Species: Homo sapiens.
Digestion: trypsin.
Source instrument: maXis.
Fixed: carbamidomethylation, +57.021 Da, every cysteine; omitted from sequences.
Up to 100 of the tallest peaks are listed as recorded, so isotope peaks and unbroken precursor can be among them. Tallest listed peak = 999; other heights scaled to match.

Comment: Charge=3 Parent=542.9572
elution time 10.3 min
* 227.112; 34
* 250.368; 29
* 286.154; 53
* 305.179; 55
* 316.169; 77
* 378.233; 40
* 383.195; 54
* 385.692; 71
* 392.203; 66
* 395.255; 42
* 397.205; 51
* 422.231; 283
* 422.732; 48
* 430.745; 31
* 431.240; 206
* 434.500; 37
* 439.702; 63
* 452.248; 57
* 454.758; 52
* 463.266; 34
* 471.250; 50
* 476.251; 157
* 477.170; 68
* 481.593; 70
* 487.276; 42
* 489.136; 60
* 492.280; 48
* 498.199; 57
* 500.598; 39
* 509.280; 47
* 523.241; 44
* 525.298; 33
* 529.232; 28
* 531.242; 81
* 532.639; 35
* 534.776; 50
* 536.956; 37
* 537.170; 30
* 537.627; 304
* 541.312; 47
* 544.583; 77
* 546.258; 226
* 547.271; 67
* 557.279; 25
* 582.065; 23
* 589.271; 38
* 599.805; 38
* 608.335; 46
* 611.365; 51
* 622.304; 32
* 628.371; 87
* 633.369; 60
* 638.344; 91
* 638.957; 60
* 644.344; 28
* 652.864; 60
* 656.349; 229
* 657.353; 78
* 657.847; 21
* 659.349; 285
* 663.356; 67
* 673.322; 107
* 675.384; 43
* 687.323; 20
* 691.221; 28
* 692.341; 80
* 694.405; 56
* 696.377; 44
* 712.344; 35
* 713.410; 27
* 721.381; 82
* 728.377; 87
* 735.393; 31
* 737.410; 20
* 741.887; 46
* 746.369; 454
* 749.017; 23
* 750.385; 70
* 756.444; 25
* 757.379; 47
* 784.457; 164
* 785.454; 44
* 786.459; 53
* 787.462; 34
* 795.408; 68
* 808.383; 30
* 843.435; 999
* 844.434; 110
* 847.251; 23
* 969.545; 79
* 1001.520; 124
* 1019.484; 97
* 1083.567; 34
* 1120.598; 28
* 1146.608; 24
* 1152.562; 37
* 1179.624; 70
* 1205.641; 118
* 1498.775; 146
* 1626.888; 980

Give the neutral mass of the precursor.
Multiplying (m/z − 1.00728) by 3 gives a neutral mass of 1625.850 Da.

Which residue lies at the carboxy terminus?
Arginine (R)

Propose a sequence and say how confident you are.
KGHVSFKPSLDQQR - 90%

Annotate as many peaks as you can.
431.240 y3, 546.258 y4, 659.349 y5, 746.369 y6, 843.435 y7, 1205.641 y10, 652.864 y11++, 721.381 y12++, 1498.775 y13, 509.280 b5, 656.349 b6, 784.457 b7, 541.312 b10++, 286.154 y2-NH3, 529.232 y4-NH3, 728.377 y6-H2O, 644.344 y11-NH3++, 638.344 b6-H2O, 476.251 b9-NH3++, 1179.624 b11-NH3, 536.956 precursor-H2O+++, 657.353 b6 13C, 785.454 b7 13C, 844.434 y7 13C

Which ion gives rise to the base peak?
The signal at m/z 843.435 corresponds to y7, namely the last 7 residues (PSLDQQR), charge 1+.

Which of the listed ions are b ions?
b5, b6, b7 and b10.

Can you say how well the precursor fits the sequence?
Calculated m/z 542.9619 implies an error of -8.6 ppm.